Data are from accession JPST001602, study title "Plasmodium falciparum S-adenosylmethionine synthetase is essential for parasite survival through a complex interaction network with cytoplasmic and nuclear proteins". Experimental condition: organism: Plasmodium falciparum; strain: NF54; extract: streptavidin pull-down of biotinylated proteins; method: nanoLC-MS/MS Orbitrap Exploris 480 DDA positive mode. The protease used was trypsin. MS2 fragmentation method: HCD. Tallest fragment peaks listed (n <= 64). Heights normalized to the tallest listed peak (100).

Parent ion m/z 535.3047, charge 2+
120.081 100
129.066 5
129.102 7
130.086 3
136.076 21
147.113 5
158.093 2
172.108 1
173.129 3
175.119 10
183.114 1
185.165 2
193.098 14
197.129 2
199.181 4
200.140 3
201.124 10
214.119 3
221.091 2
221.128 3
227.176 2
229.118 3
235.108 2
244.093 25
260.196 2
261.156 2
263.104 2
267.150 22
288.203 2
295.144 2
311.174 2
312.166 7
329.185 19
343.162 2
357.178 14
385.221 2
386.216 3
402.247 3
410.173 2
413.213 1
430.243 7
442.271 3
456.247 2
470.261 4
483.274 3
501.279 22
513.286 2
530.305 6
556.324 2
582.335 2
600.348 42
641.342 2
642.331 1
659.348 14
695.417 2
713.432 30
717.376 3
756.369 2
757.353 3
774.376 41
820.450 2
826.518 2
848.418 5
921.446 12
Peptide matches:
#1 GADIIVATPGR, secure, 99%
Elemental formula: C46H80N14O15
Intensity explained: 36%
Bond coverage: 7 of 10
Order not shown by the fragments: G1-A2, T8-G10
Marked peaks: 600.348 -> y6; 713.432 -> y7; 244.093 -> b3; 501.279 -> y5; 329.185 -> a4; 357.178 -> b4; 175.119 -> y1; 430.243 -> y4; 312.166 -> y3-NH3; 129.066 -> b2; 470.261 -> b5; 826.518 -> y8; 158.093 -> y1-NH3; 695.417 -> y7-H2O; 582.335 -> y6-H2O; 413.213 -> y4-NH3
Likely interfering peptide: FFDEQNLR (2+), giving 288.203 -> y2; 295.144 -> b2; 402.247 -> y3; 410.173 -> b3; 530.305 -> y4; 659.348 -> y5; 774.376 -> y6; 921.446 -> y7